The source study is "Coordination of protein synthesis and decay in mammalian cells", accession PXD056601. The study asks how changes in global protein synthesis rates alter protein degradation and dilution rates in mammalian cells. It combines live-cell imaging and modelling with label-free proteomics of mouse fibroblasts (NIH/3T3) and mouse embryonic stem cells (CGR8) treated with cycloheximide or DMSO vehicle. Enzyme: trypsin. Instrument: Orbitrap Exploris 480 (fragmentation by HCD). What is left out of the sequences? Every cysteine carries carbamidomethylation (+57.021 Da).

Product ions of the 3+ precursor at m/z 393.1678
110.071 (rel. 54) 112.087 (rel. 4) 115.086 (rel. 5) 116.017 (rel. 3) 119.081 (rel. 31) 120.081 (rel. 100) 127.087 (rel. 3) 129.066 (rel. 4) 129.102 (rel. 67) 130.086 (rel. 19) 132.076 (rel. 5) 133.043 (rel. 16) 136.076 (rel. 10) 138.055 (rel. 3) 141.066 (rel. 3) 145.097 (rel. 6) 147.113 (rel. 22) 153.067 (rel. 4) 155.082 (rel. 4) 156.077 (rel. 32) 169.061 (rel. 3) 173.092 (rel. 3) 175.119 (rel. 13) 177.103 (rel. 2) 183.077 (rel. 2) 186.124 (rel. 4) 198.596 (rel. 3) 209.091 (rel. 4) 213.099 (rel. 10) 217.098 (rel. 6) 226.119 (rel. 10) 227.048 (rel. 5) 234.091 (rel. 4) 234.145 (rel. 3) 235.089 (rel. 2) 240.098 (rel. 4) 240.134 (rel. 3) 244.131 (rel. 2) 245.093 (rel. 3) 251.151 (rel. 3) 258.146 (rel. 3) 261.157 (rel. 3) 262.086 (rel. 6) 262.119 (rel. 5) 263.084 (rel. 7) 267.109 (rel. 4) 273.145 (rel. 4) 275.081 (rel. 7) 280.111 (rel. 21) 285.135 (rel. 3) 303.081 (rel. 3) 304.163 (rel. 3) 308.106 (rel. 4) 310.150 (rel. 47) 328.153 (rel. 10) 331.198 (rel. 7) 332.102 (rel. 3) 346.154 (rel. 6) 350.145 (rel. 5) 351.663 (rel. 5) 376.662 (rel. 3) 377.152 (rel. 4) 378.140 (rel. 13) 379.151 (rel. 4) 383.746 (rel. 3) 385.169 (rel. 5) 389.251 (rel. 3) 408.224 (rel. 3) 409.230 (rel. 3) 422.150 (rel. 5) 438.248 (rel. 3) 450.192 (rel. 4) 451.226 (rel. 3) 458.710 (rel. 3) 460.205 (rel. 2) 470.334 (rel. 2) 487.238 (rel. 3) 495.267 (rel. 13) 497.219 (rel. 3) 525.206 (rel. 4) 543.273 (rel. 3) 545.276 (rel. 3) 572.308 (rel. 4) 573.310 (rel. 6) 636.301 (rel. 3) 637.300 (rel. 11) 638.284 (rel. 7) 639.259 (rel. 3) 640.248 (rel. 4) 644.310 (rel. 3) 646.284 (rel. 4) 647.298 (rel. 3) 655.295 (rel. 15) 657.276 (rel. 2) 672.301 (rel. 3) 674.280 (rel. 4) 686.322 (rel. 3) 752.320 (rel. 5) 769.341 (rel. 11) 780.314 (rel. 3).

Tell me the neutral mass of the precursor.
With 1.00728 as the proton mass, (m/z − 1.00728) × 3 = 1176.482 Da.

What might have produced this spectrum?
TCFNCGKPGH 99%

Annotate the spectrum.
ion	m/z
Imm-H	110.071
Imm-F	120.081
PG-CO internal	127.087
Imm-C(cam)	133.043
PG internal	155.082
y1+	156.077
GK internal	186.124
y2+	213.099
a2+	234.091
b2+	262.086
FN internal	262.119
NC internal	275.081
CF-CO internal	280.111
CF internal	308.106
y3+	310.150
y6++	328.153
NCG internal	332.102
CGK internal	346.154
y7-NH3++	376.662
y7++	385.169
CFN internal	422.150
y4+	438.248
y8-NH3++	450.192
y8++	458.710
y5+	495.267
y6+	655.295
y7-NH3+	752.320
y7+	769.341

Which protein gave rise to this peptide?
human endogenous retrovirus K endopeptidase (gag, Q61213), residues 459 to 468.

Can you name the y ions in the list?
y1, y2, y3, y4, y5, y6, y7 and y8.

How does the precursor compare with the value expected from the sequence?
Theoretical m/z 393.1674; mass error +1.0 ppm.

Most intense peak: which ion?
The ion at m/z 120.081 is Imm-F, corresponding to the immonium ion of phenylalanine.